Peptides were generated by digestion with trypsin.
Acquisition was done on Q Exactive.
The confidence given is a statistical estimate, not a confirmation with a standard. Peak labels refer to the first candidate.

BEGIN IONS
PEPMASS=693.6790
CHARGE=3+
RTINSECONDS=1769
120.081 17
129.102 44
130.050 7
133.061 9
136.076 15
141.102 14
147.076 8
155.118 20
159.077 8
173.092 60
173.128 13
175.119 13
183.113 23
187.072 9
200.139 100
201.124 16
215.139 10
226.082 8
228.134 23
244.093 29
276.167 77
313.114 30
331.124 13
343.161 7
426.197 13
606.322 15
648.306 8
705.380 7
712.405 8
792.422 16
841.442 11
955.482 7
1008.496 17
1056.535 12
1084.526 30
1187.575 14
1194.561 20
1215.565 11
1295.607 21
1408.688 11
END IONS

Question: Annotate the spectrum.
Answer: 175.119 y1, 276.167 y2, 606.322 y5, 792.422 y7, 1008.496 y9, 1194.561 y11, 1295.607 y12, 648.306 y12^2+, 1408.688 y13, 228.134 b2, 343.161 b3, 200.139 a2, 159.077 internal TG, 173.128 internal SI-28, 183.113 internal SI-18, 187.072 internal GE, 201.124 internal SI, 215.139 internal LT, 244.093 internal DQ, 313.114 internal DQS-18, 331.124 internal DQS

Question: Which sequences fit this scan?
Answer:
1) NIDQSILTGESESVSKDTR, 99%

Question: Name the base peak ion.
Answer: Peak m/z 200.139 -> a2: the first 2 residues (NI), charge 1+, minus CO.

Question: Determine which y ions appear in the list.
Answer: y1, y2, y5, y7, y9, y11, y12 and y13.